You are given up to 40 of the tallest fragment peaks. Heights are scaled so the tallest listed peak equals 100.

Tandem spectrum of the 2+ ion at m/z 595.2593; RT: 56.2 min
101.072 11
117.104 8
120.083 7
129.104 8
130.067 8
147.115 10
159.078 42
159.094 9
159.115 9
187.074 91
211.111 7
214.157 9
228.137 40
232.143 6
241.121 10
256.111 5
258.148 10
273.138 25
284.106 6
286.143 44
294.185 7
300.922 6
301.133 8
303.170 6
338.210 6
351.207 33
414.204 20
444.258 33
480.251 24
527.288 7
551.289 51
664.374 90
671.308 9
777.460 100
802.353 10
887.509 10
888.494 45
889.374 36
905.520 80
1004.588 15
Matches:
1. NWSMFMSMR	probable
PTMs: none | Calculated monoisotopic mass: 1188.4878 Da | Error: +13.6 ppm | Intensity explained: 11% | Bonds covered: 3 of 8 | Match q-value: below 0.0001 | Protein match: Isoleucine--tRNA ligase (ileS, A0ABP2B3B0) | Position in protein: 801-809 | Organism: Leuconostoc gasicomitatum | Observed mass: 1188.504 Da | Order taken from the database: N1-W2, F5-R9
Peak annotations:
y5	671.308
y6	802.353
y7	889.374
b2	301.133
b2-NH3	284.106
a2	273.138
immonium F	120.083
immonium W	159.094

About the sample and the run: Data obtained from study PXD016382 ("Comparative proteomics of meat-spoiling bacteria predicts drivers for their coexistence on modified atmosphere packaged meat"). Sample conditions: material: bacterial cells; medium: meat simulation medium; time: exponential growth phase. Protease used: trypsin. The peptide ions were fragmented by HCD; the mass spectrometer was Q Exactive HF-X.